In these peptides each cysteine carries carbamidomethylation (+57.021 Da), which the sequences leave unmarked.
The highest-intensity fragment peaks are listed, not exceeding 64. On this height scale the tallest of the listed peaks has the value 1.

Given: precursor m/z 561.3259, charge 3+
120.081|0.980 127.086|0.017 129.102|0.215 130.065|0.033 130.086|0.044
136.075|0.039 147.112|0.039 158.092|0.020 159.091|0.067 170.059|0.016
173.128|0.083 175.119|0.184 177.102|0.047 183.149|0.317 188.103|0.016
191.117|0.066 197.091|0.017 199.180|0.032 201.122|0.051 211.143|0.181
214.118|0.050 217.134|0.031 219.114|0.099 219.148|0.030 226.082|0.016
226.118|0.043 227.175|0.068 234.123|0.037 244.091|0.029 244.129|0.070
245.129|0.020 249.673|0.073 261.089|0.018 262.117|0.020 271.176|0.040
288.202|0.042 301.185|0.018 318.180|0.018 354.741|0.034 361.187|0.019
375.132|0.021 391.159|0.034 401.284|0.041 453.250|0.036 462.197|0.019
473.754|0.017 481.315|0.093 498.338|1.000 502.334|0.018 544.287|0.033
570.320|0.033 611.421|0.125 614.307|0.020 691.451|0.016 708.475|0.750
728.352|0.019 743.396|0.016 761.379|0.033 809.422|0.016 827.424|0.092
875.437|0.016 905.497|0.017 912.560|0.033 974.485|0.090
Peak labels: 175.119 y1; 288.202 y2; 401.284 y3; 498.338 y4; 249.673 y4++; 611.421 y5; 708.475 y6; 354.741 y6++; 912.560 y8; 214.118 b2; 570.320 b5; 827.424 b8; 974.485 b9; 158.092 y1-NH3; 271.176 y2-NH3; 481.315 y4-NH3; 691.451 y6-NH3; 197.091 b2-NH3; 183.149 int. PL-CO; 199.180 int. LL-CO; 211.143 int. PL; 217.134 int. FP-CO; 227.175 int. LL; 244.129 int. DK; 245.129 int. FP; 120.081 F immonium
Call: VNDKLAEGFPLPLLR [high, 99%]
Calculated mass: 1680.9563 Da
Precursor error: -0.2 ppm
Cleavages seen: 10 of 14
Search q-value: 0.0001
Observed mass: 1680.956 Da
Order not shown by the fragments: V1-N2, D3-L5, A6-E7

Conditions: The proteins had been digested by trypsin.